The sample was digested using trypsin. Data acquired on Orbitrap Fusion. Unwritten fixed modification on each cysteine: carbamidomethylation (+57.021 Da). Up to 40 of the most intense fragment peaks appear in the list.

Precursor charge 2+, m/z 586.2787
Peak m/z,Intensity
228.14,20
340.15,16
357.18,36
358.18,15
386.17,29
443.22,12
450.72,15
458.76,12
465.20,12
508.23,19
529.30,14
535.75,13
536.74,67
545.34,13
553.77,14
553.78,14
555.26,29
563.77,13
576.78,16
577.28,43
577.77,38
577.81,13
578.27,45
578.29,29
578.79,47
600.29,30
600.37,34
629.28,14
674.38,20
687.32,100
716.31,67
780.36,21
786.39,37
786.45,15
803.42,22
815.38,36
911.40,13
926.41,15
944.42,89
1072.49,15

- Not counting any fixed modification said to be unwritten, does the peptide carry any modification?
  No, there is none to report.

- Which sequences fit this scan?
  NIEVSGEMHR, probability 0.99

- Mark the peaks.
  944.42 (y8), 716.31 (y6), 578.27 (precursor-NH3++ 13C), 577.28 (precursor-H2O++), 577.77 (precursor-NH3++), 815.38 (y7), 357.18 (b3), 340.15 (b3-NH3), 926.41 (y8-H2O), 629.28 (y5), 443.22 (y3)

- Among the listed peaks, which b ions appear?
  b3.

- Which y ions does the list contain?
  y3, y5, y6, y7 and y8.

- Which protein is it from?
  Undecaprenyl-phosphate 4-deoxy-4-formamido-L-arabinose transferase (arnC, A0AAC9GIF2, Flavobacterium anhuiense), residues 167 to 176 (other genes whose proteins hold it: 2).